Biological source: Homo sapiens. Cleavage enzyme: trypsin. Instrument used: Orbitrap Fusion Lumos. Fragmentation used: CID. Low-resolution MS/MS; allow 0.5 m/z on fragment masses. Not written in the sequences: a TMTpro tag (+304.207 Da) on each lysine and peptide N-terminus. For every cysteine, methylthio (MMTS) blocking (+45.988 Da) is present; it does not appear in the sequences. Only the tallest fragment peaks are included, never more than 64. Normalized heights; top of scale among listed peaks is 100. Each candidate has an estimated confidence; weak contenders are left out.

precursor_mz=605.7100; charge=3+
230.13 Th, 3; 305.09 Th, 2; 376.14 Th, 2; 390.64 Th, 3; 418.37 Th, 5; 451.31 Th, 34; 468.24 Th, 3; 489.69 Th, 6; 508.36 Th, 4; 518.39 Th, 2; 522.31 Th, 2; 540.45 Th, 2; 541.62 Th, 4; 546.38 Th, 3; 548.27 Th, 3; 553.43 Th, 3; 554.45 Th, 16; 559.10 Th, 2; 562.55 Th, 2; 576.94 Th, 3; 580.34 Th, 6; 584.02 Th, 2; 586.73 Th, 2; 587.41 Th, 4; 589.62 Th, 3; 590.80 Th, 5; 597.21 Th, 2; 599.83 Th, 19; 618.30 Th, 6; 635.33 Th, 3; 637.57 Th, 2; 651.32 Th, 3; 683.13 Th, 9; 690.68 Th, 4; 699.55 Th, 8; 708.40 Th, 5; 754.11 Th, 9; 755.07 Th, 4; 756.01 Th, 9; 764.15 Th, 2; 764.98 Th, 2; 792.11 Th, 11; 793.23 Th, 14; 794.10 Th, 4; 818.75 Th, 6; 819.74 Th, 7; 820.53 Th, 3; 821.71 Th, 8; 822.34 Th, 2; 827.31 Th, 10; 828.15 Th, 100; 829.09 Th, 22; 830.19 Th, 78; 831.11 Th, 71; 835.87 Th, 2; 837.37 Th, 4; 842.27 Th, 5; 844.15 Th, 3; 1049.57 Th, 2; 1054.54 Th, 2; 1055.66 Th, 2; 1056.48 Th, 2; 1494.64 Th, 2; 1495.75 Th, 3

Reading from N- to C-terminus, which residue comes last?
Lysine, K.

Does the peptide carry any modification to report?
The answer is no.

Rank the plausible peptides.
LQKEQEK (confident, 99%)

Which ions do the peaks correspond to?
451.31 y1, 599.83 prec-H2O+++, 554.45 b4++, 683.13 b6++, 699.55 y6++, 618.30 b5++, 580.34 y2, 708.40 y3, 418.37 b1, 837.37 y4, 546.38 b2, 635.33 y5++, 518.39 a2

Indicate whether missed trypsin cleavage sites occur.
The chain stayed uncut after K3, which makes 1.

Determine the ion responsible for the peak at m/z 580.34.
The peak at m/z 580.34 is y2: the last 2 residues (EK), charge 1+.

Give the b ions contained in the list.
b1, b2, b4, b5 and b6.